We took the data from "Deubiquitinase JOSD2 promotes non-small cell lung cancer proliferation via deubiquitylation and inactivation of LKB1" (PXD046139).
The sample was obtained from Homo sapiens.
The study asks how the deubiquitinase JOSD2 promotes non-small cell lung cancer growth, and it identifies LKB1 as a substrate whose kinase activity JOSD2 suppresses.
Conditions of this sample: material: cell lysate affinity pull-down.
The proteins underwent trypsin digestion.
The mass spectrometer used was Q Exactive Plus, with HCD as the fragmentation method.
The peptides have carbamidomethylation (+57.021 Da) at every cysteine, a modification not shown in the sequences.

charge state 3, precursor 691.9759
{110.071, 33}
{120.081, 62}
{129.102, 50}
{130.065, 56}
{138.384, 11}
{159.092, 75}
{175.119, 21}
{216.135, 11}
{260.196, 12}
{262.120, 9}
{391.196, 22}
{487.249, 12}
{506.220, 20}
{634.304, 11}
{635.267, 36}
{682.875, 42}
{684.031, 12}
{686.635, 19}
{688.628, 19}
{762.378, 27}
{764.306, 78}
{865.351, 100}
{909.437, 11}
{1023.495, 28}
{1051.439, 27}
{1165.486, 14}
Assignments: {"175.119": "y1 +R", "391.196": "y3 +TD", "506.220": "y4 +D", "635.267": "y5 +E", "764.306": "y6 +E", "865.351": "y7 +T", "1051.439": "y8 +W", "1165.486": "y9 +N", "216.135": "b2 +KS", "487.249": "b5 +PSS", "762.378": "b7 +FQ", "909.437": "b8 +F", "1023.495": "b9 +N", "262.120": "FN internal", "120.081": "immonium F", "159.092": "immonium W"}
Call: KSPSSFQFNWTEEDTDR
Estimated confidence: 99%
Modifications: none
Precursor error: -0.8 ppm
Intensity explained: 68%
Observed mass: 2072.906 Da
Order taken from the database: K1-S2, P3-S5, F6-Q7, T15-D16